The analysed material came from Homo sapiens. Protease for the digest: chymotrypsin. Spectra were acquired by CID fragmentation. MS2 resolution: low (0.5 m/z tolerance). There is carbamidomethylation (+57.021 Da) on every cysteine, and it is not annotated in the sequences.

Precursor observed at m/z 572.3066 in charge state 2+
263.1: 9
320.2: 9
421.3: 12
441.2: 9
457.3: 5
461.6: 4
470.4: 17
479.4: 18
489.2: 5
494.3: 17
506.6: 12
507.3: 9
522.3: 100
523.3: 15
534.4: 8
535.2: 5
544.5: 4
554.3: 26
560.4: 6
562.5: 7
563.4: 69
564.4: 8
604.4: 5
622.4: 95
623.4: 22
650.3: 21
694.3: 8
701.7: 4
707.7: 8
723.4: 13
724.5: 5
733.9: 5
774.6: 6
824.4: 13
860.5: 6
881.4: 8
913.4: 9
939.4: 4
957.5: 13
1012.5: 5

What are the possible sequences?
SVPPLQTTGPF [0.99]

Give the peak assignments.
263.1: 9 y2
320.2: 9 y3
421.3: 12 y4
441.2: 9 ?
457.3: 5 ?
461.6: 4 ?
470.4: 17 ?
479.4: 18 ?
489.2: 5 ?
494.3: 17 b5
506.6: 12 ?
507.3: 9 ?
522.3: 100 y5
523.3: 15 y5 13C
534.4: 8 ?
535.2: 5 ?
544.5: 4 ?
554.3: 26 ?
560.4: 6 ?
562.5: 7 ?
563.4: 69 precursor-H2O^2
564.4: 8 ?
604.4: 5 b6-H2O
622.4: 95 b6
623.4: 22 b6 13C
650.3: 21 y6
694.3: 8 ?
701.7: 4 ?
707.7: 8 ?
723.4: 13 b7
724.5: 5 b7 13C
733.9: 5 ?
774.6: 6 ?
824.4: 13 b8
860.5: 6 y8
881.4: 8 b9
913.4: 9 ?
939.4: 4 y9-H2O
957.5: 13 y9
1012.5: 5 ?

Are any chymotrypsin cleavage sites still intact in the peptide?
missed=1; after L5.

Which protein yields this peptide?
Cubilin (CUBN, O60494), residues 669 to 679.

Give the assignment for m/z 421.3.
Identity of m/z 421.3: y4 - the last 4 residues (TGPF), charge 1+.

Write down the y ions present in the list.
y2, y3, y4, y5, y6, y8 and y9.